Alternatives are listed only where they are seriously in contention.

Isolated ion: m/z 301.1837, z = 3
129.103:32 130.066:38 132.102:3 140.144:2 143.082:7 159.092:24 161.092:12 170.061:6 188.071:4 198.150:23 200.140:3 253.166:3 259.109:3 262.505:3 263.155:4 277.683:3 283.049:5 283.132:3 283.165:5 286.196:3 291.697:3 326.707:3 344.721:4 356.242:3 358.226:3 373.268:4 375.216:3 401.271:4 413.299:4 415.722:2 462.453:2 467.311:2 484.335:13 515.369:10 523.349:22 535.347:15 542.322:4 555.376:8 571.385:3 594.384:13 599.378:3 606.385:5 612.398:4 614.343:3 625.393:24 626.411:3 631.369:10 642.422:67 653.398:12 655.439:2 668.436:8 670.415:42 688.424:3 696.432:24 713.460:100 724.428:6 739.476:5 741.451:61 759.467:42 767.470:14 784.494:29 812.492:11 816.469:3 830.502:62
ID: AAKRKWAA
Confidence: 99%
Mods: none
Chemical formula: C41H68N14O9
Precursor error: -0.1 ppm
Bond coverage: 6 of 7
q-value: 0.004
Taxon: Homo sapiens
Interpreted peaks:
129.103 32 unknown
130.066 38 unknown
132.102 3 unknown
140.144 2 unknown
143.082 7 b2
159.092 24 Imm-W
161.092 12 y2
170.061 6 unknown
188.071 4 unknown
198.150 23 unknown
200.140 3 unknown
253.166 3 b3-H2O
259.109 3 unknown
262.505 3 unknown
263.155 4 unknown
277.683 3 unknown
283.049 5 unknown
283.132 3 unknown
283.165 5 unknown
286.196 3 unknown
291.697 3 unknown
326.707 3 unknown
344.721 4 unknown
356.242 3 int. AKR
358.226 3 unknown
373.268 4 unknown
375.216 3 unknown
401.271 4 unknown
413.299 4 int. KRK
415.722 2 unknown
462.453 2 unknown
467.311 2 unknown
484.335 13 int. AKRK
515.369 10 unknown
523.349 22 unknown
535.347 15 unknown
542.322 4 int. RKWA
555.376 8 b5
571.385 3 unknown
594.384 13 unknown
599.378 3 int. KRKW
606.385 5 unknown
612.398 4 unknown
614.343 3 y5-NH3
625.393 24 unknown
626.411 3 unknown
631.369 10 y5
642.422 67 unknown
653.398 12 unknown
655.439 2 unknown
668.436 8 unknown
670.415 42 unknown
688.424 3 unknown
696.432 24 unknown
713.460 100 a6
724.428 6 b6-NH3
739.476 5 unknown
741.451 61 b6
759.467 42 y6
767.470 14 unknown
784.494 29 a7
812.492 11 b7
816.469 3 unknown
830.502 62 y7

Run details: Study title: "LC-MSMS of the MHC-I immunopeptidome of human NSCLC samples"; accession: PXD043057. Sample origin: Homo sapiens. Conditions of this sample: material: lung tumor tissue; clinical group: non-small cell lung carcinoma; extract: MHC class I immunoprecipitation (W6/32), eluted peptides. These are peptides measured without any protease digest. Instrument used: orbitrap.